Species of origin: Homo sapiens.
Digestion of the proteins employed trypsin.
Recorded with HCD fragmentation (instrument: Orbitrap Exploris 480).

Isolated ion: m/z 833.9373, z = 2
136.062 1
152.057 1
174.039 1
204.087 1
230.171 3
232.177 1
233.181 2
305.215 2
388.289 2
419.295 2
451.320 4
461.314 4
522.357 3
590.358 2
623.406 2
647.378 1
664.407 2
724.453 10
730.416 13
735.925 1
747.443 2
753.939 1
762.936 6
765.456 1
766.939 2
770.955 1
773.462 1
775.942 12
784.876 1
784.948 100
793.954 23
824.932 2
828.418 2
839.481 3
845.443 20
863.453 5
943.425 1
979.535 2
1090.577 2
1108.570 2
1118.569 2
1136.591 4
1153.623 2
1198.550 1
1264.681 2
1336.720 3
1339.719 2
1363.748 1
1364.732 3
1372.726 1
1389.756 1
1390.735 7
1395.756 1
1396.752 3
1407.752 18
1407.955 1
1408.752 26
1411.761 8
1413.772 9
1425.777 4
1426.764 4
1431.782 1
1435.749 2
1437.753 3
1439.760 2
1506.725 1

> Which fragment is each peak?
precursor-H3PO4^2: 784.948
b5-H3PO4: 845.443
b4-H3PO4: 730.416
y4: 724.453
b1: 461.314
y1: 451.320
y5: 839.481
y2: 522.357
cleaved tag: 305.215
precursor-H2O^2: 824.932
b2: 590.358
y7-H3PO4: 979.535
b8-H3PO4: 1118.569
y8-H3PO4: 1108.570
y3: 623.406
b3: 647.378
b8-H2O: 1198.550
b5: 943.425

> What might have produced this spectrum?
- (tmtpro)-REGT(ph)DTTAK(tmtpro), 0.99

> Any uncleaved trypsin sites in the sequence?
Missed sites: 1, after R1.

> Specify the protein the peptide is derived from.
Dynactin subunit 1 (DCTN1, Q14203), residues 119 to 127.

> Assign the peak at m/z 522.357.
mz=522.357; ion=y2; description=the last 2 residues (AK), charge 1+

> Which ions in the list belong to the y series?
y1, y2, y3, y4 and y5.